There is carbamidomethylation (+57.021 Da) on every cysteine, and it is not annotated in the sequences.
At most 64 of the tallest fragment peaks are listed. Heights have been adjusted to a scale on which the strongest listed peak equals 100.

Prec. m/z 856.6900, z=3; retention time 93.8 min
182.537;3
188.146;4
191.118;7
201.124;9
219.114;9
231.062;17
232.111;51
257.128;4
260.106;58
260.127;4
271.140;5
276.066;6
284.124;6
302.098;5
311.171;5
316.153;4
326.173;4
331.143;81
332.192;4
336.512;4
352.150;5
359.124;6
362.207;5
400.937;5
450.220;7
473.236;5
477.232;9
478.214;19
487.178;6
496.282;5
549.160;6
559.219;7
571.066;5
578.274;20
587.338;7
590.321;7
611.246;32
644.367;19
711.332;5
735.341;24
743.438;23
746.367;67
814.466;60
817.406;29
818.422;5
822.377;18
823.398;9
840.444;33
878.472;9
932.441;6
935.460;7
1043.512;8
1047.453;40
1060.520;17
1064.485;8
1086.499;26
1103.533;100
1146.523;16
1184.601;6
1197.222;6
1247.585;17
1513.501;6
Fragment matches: {"y(7)": 746.367, "y(10)": 1047.453, "y(8)": 817.406, "y(5)": 578.274, "b(2)": 231.062, "y(12)": 1247.585, "y(11)": 1146.523, "b(4)": 359.124, "y(9)": 932.441, "b(5)": 487.178, "DAP internal": 284.124, "y(3)": 362.207, "b(3)": 302.098, "y(4)-H2O": 473.236, "y(6)-H2O^2": 316.153}
Peptide candidates:
1. N(+0.98)DAGQAECSCQVTVDDAPASENTK [almost certain]
Matched intensity: 25%; Taxon: Homo sapiens; Measured neutral mass: 2567.048 Da

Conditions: Sample species: Homo sapiens. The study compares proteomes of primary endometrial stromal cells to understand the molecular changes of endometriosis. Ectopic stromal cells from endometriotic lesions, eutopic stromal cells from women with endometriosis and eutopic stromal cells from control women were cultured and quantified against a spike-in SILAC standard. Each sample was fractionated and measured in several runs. Proteins were proteolysed with trypsin. The peptide ions were fragmented by HCD.